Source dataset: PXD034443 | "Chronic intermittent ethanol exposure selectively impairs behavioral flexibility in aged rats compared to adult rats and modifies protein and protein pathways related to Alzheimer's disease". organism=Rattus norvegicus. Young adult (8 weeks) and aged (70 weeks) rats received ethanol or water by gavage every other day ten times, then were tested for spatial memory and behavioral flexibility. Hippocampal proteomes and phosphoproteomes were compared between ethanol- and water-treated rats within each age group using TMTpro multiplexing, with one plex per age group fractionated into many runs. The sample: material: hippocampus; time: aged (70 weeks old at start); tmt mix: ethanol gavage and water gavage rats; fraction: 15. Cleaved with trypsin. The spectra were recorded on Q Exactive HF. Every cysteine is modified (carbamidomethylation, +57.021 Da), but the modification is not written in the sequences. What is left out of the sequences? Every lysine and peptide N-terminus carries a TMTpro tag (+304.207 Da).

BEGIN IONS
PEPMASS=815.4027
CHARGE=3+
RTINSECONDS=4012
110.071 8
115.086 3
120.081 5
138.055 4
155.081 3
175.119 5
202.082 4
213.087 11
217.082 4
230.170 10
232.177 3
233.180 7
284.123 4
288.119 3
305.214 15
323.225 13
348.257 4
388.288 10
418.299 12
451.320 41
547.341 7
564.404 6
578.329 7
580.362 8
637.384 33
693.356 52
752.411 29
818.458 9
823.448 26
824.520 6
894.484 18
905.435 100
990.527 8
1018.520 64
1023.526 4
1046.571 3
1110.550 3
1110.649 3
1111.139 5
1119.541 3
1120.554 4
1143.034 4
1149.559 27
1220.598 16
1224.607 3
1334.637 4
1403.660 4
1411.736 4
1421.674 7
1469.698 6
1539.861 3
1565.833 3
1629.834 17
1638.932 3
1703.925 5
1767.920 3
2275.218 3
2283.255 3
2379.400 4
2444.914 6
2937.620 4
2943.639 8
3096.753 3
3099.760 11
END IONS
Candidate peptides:
* LCDPDIMANSEAADGEK, 99%
Mods: only the fixed ones
Precursor mass error: +0.3 ppm
Share of listed intensity explained: 70%
Backbone bonds with an ion: 15 of 16
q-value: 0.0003
From protein: GRIP and coiled-coil domain-containing protein 1 (Gcc1, A6IEA5)
Observed mass: 2443.186 Da
Annotated peaks: NS internal at 202.082; DP internal at 213.087; SE internal at 217.082; SEA internal at 288.119; cleaved tag at 305.214; b1 at 418.299; y1 at 451.320; b2 at 578.329; y2 at 580.362; y3 at 637.384; b3 at 693.356; y4 at 752.411; y5 at 823.448; y6 at 894.484; b5 at 905.435; a6 at 990.527; b6 at 1018.520; y7 at 1023.526; y8 at 1110.550; b7 at 1149.559; b8 at 1220.598; y9 at 1224.607; b9 at 1334.637; b10-H2O at 1403.660; b10 at 1421.674